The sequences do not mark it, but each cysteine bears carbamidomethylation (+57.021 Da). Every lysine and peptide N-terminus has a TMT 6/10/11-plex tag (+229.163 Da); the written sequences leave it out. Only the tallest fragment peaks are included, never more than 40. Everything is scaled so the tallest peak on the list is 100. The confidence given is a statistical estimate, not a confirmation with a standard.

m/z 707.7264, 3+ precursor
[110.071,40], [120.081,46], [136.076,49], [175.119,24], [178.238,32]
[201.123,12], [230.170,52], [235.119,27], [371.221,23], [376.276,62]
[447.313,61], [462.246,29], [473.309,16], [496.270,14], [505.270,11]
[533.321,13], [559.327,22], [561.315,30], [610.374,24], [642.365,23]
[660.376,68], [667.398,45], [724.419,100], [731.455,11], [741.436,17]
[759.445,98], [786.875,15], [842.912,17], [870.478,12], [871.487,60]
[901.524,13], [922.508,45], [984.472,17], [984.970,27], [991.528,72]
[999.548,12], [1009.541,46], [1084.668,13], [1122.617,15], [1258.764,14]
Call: ESITVYSLQFGGYAK
Chance of being right: 99%
Formula: C93[13C]8H155N19[15N]2O28
Calculated monoisotopic mass: 2120.1560 Da
Error: +0.7 ppm
Intensity explained: 71%
From protein: Heme-binding protein 1 (HEBP1, A0ABI7ZAW6)
Labelled peaks:
724.419  y5+
759.445  b5+
991.528  b7-H2O+
660.376  b4+
376.276  y1+
447.313  y2+
871.487  y6+
230.170  cleaved tag
136.076  immonium Y
1009.541  b7+
120.081  immonium F
667.398  y4+
922.508  b6+
610.374  y3+
642.365  b4-H2O+
559.327  b3+
741.436  b5-H2O+
1122.617  b8+
999.548  y7+
201.123  int. SI
731.455  a5+

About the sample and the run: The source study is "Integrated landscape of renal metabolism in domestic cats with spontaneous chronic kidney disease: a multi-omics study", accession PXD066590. Species: Felis catus. Proteins were subjected to digestion with trypsin. Run on Orbitrap Fusion Lumos.